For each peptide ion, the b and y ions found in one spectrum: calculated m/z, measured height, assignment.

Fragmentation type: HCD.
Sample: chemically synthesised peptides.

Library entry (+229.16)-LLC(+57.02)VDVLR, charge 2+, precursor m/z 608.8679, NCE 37
[
- 175.119,649 <y1>
- 288.203,50 <y2>
- 343.254,320 <b1>
- 387.271,749 <y3>
- 456.338,190 <b2>
- 502.298,40 <y4>
- 601.367,50 <y5>
- 616.369,260 <b3>
- 715.437,80 <b4>
- 761.397,140 <y6>
- 830.464,999 <b5>
- 874.482,280 <y7>
- 929.533,250 <b6>
- 1042.617,130 <b7>
]

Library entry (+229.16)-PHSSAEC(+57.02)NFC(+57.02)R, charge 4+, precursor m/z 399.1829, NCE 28
[
- 175.119,310 <y1>
- 241.613,110 <y3++>
- 319.677,80 <b4++>
- 335.150,999 <y2>
- 355.195,320 <b5++>
- 419.716,779 <b6++>
- 482.218,430 <y3>
- 499.732,290 <b7++>
- 556.753,450 <b8++>
- 596.261,80 <y4>
- 630.287,70 <b9++>
]

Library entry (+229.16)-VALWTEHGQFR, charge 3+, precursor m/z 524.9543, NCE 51
[
- 175.119,210 <y1>
- 322.187,50 <y2>
- 322.667,30 <y5++>
- 329.239,629 <b1>
- 400.276,999 <b2>
- 450.246,30 <y3>
- 507.267,250 <y4>
- 513.360,380 <b3>
- 644.326,100 <y5>
- 699.439,40 <b4>
- 773.369,30 <y6>
- 800.487,10 <b5>
- 874.417,20 <y7>
]

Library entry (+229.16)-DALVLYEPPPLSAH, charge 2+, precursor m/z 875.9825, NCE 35
[
- 156.077,859 <y1>
- 227.114,200 <y2>
- 314.146,230 <y3>
- 345.197,170 <b1>
- 416.234,210 <b2>
- 524.283,160 <y5>
- 529.318,490 <b3>
- 621.336,340 <y6>
- 628.387,789 <b4>
- 718.388,619 <y7>
- 741.471,739 <b5>
- 904.534,410 <b6>
- 1033.577,999 <b7>
- 1130.630,100 <b8>
]